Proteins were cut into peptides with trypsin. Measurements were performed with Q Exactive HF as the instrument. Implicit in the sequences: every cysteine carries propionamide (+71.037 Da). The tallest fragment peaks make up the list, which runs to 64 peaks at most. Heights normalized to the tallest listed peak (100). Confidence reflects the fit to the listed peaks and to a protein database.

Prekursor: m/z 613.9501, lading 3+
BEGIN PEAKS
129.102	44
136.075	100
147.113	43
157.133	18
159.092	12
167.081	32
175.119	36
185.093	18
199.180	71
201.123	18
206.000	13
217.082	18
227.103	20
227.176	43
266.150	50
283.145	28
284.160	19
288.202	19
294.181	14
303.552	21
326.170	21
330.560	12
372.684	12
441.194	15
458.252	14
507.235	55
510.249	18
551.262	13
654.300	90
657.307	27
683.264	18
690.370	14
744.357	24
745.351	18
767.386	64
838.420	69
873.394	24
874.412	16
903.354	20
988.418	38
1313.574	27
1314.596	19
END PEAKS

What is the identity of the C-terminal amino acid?
Arginine, written R.

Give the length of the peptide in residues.
Residues: 15.

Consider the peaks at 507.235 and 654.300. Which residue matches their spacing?
The observed gap, 147.065, agrees with the residue mass of phenylalanine (F), 147.068.

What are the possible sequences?
FYEDQYGVALFNSMR
Est. probability: 99%

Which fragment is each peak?
136.075 (imm Y) | 175.119 (y1) | 283.145 (a2) | 507.235 (y4) | 654.300 (y5) | 683.264 (b5) | 767.386 (y6) | 838.420 (y7) | 903.354 (b7)

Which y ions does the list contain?
y1, y4, y5, y6 and y7.

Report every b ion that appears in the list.
b5 and b7.

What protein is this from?
Protein Niban 2 (NIBAN2, A0AAA9RW37), residues 171 to 185.